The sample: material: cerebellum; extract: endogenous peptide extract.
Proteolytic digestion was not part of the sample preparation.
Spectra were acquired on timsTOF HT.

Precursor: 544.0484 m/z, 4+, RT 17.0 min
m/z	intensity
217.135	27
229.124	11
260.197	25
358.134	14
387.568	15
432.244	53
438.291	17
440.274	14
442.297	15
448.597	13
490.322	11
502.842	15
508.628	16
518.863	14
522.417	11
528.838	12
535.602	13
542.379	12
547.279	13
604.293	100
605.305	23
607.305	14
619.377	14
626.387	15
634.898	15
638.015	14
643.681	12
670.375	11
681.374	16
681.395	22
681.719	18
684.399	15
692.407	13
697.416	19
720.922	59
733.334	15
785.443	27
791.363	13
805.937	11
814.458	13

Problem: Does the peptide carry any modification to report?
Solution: No.

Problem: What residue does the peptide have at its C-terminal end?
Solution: Lysine, symbol K.

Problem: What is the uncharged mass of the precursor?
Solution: It is 2172.164 Da, since (m/z − 1.00728) × 4 gives that value.

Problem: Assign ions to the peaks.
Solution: 604.293 = y6; 720.922 = b13 2+; 432.244 = y4; 785.443 = b14 2+; 217.135 = a2; 260.197 = y2; 681.374 = y19 3+; 626.387 = b11-NH3 2+; 634.898 = b11 2+; 733.334 = y7; 442.297 = b7 2+; 358.134 = internal QGDG; 547.279 = y5; 692.407 = b12 2+; 643.681 = y18 3+

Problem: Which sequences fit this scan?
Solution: MLLRIKKSIQGDGEGDGDLK
Reliability: high, 99%

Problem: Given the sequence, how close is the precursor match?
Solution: Since the calculated m/z is 544.0466, the error works out to +3.3 ppm.